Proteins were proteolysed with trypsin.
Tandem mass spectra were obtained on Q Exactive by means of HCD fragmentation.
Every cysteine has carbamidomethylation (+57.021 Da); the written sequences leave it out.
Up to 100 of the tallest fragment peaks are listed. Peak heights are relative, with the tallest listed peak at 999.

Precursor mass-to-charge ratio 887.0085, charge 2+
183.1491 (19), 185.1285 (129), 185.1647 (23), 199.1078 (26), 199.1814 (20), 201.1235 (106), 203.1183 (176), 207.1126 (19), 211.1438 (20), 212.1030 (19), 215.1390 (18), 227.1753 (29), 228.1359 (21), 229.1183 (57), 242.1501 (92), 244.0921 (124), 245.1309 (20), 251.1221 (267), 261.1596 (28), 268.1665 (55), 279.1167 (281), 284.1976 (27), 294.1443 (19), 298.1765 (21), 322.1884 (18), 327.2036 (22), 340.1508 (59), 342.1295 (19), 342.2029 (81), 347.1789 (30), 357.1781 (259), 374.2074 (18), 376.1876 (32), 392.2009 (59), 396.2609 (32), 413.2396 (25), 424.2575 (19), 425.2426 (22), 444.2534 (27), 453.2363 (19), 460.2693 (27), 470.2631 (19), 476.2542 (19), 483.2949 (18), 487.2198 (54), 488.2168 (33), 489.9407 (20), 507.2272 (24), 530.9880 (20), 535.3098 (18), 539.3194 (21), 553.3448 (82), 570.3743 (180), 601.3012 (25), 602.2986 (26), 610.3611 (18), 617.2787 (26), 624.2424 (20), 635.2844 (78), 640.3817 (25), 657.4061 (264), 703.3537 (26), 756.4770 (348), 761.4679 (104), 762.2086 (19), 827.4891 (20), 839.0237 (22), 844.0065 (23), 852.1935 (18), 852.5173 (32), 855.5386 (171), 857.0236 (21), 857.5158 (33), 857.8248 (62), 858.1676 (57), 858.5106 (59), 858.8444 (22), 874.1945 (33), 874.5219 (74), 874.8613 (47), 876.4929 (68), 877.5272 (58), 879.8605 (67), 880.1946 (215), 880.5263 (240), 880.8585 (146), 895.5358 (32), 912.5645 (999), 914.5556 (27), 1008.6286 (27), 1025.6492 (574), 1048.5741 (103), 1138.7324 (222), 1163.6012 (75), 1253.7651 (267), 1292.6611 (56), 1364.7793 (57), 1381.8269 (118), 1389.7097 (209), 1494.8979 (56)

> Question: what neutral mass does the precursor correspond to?
Evaluating 2 × (m/z − 1.00728) gives 1772.002 Da.

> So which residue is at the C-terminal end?
Arginine, written R.

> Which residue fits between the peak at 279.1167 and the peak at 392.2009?
Here the gap is 113.0842, a match for leucine or isoleucine (L/I) with its residue mass of 113.0841.

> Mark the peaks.
y9 = 912.56; y10 = 1025.65; y7 = 756.48; b2 = 279.12; y12 = 1253.77; a2 = 251.12; y6 = 657.41; internal LQD = 357.18; y11 = 1138.73; y5 = 570.37; y8 = 855.54; internal QD = 244.09; y13 = 1381.83; internal DL-28 = 201.12; internal LQ = 242.15; y5-17 = 553.34; internal DLL = 342.20; b5 = 635.28; b3 = 392.20; internal DL = 229.12; y13-17 = 1364.78; y14 = 1494.90; internal PGL = 268.17; internal MLQD = 488.22; internal PGLK = 396.26; y9-17 = 895.54; internal LL = 227.18; y10-17 = 1008.63; internal LLG = 284.20; b5-18 = 617.28; y6-17 = 640.38; internal ML = 245.13; internal LL-28 = 199.18; internal LQDL = 470.26

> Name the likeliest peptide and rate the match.
FMLQDLLGVVSPGLKR (0.99)

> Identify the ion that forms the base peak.
The peak at m/z 912.5645 belongs to y9, i.e. the last 9 residues (GVVSPGLKR), charge 1+.